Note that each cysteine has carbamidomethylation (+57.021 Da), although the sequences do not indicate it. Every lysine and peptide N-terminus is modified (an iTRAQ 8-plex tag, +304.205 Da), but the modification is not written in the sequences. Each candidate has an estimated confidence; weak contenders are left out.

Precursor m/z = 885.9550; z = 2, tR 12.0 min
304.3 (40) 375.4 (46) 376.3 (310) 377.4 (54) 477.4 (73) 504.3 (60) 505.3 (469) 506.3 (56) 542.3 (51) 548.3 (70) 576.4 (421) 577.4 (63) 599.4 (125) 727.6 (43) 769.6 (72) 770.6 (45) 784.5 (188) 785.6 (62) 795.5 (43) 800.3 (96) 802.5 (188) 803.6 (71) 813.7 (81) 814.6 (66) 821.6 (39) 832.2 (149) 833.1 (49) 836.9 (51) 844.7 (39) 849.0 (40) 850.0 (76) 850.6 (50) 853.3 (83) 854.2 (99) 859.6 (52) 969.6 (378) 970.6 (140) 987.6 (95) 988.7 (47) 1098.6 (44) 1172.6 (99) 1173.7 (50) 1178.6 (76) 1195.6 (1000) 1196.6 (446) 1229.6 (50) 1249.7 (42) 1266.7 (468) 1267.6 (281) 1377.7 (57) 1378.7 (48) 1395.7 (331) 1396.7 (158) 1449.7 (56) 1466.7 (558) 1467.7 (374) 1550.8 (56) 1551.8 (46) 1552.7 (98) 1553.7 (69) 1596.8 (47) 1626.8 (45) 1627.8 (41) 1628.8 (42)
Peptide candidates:
1. AEAPEGQGQGPQAAR (confidence 99%)
Modified residues: only the fixed ones; Theoretical neutral mass: 1769.8963 Da; Matched intensity: 67%; Cleavages seen: 10 of 14; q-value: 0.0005; From protein: Protein phosphatase 1 regulatory subunit (Ppp1r12c, A0A0G2K4R1); Observed mass: 1769.895 Da
Identified fragments: 542.3 [y(5)], 599.4 [y(6)], 969.6 [y(10)], 1098.6 [y(11)], 1195.6 [y(12)], 1266.7 [y(13)], 1395.7 [y(14)], 376.3 [b(1)], 505.3 [b(2)], 576.4 [b(3)], 802.5 [b(5)], 859.6 [b(6)], 987.6 [b(7)], 1172.6 [b(9)], 1229.6 [b(10)], 1596.8 [b(14)], 1178.6 [y(12)-NH3], 1249.7 [y(13)-NH3], 1377.7 [y(14)-H2O], 477.4 [a(2)], 548.3 [a(3)], 784.5 [y(8) or b(5)-H2O], 377.4 [b(1)+i], 506.3 [b(2)+i], 577.4 [b(3)+i], 803.6 [b(5)+i], 988.7 [b(7)+i], 1173.7 [b(9)+i], 1196.6 [y(12)+i], 1267.6 [y(13)+i], 1396.7 [y(14)+i]

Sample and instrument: The sample analysed here came from Rattus rattus. Recorded for this sample: material: INS-1E insulinoma cells; strain: INS-1E. Protease used: trypsin. How were the spectra acquired? On LTQ Orbitrap Velos, using CID. Expect fragment mass errors of up to 0.5 m/z.